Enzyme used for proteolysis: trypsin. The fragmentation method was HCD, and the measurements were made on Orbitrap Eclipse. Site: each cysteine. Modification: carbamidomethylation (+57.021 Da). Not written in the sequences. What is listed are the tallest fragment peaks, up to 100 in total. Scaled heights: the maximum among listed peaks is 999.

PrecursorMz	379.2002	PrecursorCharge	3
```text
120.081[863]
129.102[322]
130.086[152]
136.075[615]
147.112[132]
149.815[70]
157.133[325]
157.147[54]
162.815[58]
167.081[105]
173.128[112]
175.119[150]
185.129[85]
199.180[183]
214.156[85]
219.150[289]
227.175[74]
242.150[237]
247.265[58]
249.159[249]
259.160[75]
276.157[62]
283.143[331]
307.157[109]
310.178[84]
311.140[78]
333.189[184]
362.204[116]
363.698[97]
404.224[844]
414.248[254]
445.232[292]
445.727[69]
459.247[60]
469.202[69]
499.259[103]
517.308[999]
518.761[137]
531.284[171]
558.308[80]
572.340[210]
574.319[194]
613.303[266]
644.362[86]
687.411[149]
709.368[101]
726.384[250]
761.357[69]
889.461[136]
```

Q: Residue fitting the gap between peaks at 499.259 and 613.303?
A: A residue mass of 114.043, that of asparagine (N), matches the observed gap of 114.044.

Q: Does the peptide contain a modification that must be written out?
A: No, none.

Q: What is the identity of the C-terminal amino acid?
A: K, lysine.

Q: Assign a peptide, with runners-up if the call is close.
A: VFYINHNTK, 0.99

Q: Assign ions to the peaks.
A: 120.081 = imm(F); 136.075 = imm(Y); 129.102 = y1-H2O; 445.232 = y7++; 219.150 = a2; 613.303 = y5; 726.384 = y6; 130.086 = y1-NH3; 518.761 = y8++; 889.461 = y7; 147.112 = y1; 362.204 = y3; 307.157 = y5++; 499.259 = y4; 709.368 = y6-NH3; 363.698 = y6++

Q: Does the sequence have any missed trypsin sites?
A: No site was missed.

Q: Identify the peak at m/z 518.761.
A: m/z 518.761, ion y8++, the last 8 residues (FYINHNTK), charge 2+.

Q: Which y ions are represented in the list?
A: y1, y3, y4, y5, y6, y7 and y8.

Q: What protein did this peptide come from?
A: E3 ubiquitin-protein ligase (Nedd4, A0A9J7FSC3), residues 474 to 482; it is shared, with other genes numbering 1.